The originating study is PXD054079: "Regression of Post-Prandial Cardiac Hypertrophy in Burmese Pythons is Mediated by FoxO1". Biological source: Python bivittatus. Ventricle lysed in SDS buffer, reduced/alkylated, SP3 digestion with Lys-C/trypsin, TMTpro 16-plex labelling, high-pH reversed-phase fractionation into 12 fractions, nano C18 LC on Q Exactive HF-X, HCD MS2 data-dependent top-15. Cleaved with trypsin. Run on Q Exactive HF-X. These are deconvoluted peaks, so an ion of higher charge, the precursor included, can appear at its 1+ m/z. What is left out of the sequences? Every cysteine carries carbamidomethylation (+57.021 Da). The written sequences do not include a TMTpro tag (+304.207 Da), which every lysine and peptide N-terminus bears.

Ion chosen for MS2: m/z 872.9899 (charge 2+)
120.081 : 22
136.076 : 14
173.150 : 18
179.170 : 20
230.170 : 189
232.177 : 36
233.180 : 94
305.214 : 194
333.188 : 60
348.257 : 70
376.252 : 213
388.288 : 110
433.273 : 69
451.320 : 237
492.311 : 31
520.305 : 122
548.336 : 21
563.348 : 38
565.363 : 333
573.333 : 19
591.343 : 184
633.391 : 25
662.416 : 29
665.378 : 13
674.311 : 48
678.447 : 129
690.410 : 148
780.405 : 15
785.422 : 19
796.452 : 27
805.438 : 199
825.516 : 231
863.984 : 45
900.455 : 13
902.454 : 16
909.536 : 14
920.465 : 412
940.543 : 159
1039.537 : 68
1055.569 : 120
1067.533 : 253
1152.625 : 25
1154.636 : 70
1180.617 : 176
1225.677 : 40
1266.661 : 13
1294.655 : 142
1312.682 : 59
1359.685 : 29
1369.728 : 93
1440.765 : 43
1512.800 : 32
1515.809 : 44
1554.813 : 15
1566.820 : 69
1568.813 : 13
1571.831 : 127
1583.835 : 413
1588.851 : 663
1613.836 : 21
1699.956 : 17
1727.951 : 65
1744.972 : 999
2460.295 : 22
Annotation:
451.32 y1
565.36 y2
678.45 y3
825.52 y4
940.54 y5
1055.57 y6
1154.64 y7
1225.68 y8
1369.73 y10
376.25 b1
433.27 b2
520.31 b3
591.34 b4
690.41 b5
805.44 b6
920.47 b7
1067.53 b8
1180.62 b9
1294.66 b10
548.34 y2-17
573.33 b4-18
902.45 b7-18
348.26 a1
492.31 a3
563.35 a4
662.42 a5
1039.54 a8
1152.63 a9
1266.66 a10
863.98 precursor-18^2
1744.97 precursor
120.08 immonium F
305.21 intact tag
Putative peptide: AGSAVDDFINK
Reliability: almost certain, 99%
Other contenders: none
PTMs: only the fixed ones
Chemical formula: C65[13C]14H127N15[15N]4O24
Monoisotopic mass: 1743.9652 Da
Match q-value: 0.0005
Neutral mass: 1743.965 Da
Order not fixed by the main ion series: none